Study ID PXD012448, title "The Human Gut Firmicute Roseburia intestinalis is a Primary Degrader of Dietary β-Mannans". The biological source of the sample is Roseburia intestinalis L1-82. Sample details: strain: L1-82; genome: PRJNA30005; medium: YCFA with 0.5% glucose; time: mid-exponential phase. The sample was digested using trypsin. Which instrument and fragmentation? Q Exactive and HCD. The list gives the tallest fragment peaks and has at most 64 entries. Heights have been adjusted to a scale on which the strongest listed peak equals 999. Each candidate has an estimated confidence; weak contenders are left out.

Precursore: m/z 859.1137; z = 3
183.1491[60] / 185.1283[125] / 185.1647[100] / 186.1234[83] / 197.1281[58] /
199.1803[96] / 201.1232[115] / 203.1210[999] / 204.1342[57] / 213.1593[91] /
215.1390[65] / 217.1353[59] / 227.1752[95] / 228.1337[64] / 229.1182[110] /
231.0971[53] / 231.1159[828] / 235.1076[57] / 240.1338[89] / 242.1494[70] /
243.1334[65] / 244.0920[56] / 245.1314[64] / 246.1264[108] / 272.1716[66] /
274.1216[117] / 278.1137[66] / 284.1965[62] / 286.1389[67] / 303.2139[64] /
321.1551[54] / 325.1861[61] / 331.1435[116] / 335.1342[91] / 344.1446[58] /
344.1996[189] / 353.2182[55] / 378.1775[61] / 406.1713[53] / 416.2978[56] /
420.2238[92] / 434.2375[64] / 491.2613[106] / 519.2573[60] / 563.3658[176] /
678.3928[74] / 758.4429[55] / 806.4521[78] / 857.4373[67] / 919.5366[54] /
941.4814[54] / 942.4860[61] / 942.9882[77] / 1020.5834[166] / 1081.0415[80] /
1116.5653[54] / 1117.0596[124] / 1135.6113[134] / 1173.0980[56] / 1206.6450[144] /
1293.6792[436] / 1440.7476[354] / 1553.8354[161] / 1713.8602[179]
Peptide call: MVIAGGYGIC[Carbamidomethyl]LFSADTLQDFLKR [0.99]
PTMs: carbamidomethylation on C10 | Theoretical neutral mass: 2574.2975 Da | Cleavages seen: 17 of 22 | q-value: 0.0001 | Observed mass: 2574.319 Da | Order not fixed by the main ion series: M1-V2, G5-Y7, G8-I9, K22-R23
What each peak is: 303.2139: y2 | 416.2978: y3 | 563.3658: y4 | 678.3928: y5 | 806.4521: y6 | 919.5366: y7 | 1020.5834: y8 | 1135.6113: y9 | 1206.6450: y10 | 1293.6792: y11 | 1440.7476: y12 | 1553.8354: y13 | 1713.8602: y14 | 857.4373: y14++ | 942.4860: y16++ | 1081.0415: y19++ | 1116.5653: y20++ | 1173.0980: y21++ | 231.1159: b2 | 344.1996: b3 | 203.1210: a2 | 185.1283: internal IA | 185.1647: internal VI-CO | 197.1281: internal TL-H2O | 213.1593: internal VI | 215.1390: internal TL | 235.1076: internal FS | 242.1494: internal LQ | 244.0920: internal QD | 246.1264: internal IC[Carbamidomethyl]-CO | 274.1216: internal IC[Carbamidomethyl] | 278.1137: internal GGY | 284.1965: internal VIA | 331.1435: internal GIC[Carbamidomethyl] | 335.1342: internal GGYG | 942.9882: y16++ 13C | 1117.0596: y20++ 13C